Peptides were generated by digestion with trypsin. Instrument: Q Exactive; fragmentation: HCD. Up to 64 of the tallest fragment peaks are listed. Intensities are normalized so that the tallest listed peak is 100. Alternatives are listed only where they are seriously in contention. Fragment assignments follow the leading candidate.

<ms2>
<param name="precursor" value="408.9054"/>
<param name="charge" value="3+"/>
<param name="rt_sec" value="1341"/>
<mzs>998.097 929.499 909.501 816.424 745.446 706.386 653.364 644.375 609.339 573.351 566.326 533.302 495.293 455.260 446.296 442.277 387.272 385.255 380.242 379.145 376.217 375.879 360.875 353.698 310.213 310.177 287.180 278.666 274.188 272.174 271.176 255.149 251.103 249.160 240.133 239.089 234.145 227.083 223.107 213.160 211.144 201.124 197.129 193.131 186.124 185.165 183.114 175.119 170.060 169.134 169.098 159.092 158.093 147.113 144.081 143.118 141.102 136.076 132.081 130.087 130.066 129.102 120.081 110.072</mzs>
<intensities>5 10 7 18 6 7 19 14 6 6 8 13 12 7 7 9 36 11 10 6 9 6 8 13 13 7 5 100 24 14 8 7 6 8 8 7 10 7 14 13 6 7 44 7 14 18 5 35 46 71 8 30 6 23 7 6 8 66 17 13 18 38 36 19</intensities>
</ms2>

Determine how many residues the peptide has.
10 residues in total.

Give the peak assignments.
129.102 is y1-H2O, 130.087 is y1-NH3, 136.076 is imm(Y), 147.113 is y1, 169.134 is a2, 197.129 is b2, 310.177 is y2, 310.213 is int. PVL, 375.879 is y9^3+, 495.293 is y3, 566.326 is y4, 653.364 is y5, 816.424 is y6, 929.499 is y7

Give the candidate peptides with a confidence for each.
VPVLYSAK(cam)YK [90%]